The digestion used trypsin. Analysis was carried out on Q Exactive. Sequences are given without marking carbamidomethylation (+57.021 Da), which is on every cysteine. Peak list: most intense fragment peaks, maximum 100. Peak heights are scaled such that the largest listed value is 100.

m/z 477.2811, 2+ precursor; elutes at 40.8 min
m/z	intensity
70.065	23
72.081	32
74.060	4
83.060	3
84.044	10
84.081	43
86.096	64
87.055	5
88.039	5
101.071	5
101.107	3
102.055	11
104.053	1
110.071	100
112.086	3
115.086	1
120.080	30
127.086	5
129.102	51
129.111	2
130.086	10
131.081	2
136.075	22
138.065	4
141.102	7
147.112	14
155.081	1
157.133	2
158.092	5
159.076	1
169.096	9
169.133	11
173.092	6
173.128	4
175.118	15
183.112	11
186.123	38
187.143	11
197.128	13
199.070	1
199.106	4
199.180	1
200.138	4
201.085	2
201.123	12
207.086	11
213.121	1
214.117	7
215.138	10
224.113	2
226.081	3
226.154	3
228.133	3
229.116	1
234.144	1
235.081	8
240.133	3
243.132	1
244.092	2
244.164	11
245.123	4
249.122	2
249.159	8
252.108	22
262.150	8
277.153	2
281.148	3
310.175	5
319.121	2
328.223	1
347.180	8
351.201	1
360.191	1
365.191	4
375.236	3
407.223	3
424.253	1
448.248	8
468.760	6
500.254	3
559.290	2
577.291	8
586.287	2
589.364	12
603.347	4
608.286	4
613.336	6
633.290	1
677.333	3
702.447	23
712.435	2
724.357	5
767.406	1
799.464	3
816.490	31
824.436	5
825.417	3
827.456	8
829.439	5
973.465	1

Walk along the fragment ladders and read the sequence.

The precursor is at m/z 477.2811, its charge is 2+, and its neutral mass is 952.548 Da.

y series (read from the C-terminus; start 19.018, water plus a proton):
y1 175.118: +156.100 = R
y2 262.150: +87.032 = S
y3 375.236: +113.086 = L/I
y5 589.364: +214.128 = a gap that could be L/I + T
y6 702.447: +113.083 = L/I
y7 816.490: +114.043 = N
The gap from the last y ion to the whole peptide (MH+) is 137.06, which corresponds to H

Series: b; read from: N-terminus; start: a proton (1.007):
b2 252.108: +251.101 = a gap that could be H + N
b3 365.191: +113.083 = L/I

So far the sequence reads HNL{214.128}LSR, with masses in place of the unread parts. L stands for leucine or isoleucine, which have the same mass.

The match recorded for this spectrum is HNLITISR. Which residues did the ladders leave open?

Gap 214.128 -> IT (214.132)
Total: 952.545 Da calculated, 952.548 Da from the precursor.

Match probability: 0.99
Peak labels:
imm H 110.071
imm L/I 86.096
y7+ 816.490
y6+ 702.447
b2+ 252.108
y1+ 175.118
y5+ 589.364
b3-H2O+ 347.180
y2+ 262.150
b2-NH3+ 235.081
p-NH3++ 468.760
y1-NH3+ 158.092
imm N 87.055
imm T 74.060
y2-NH3+ 245.123
b3+ 365.191
y7-NH3+ 799.464
imm R-NH3 112.086
y3+ 375.236
a2+ 224.113
imm R 129.111
internal LIT 328.223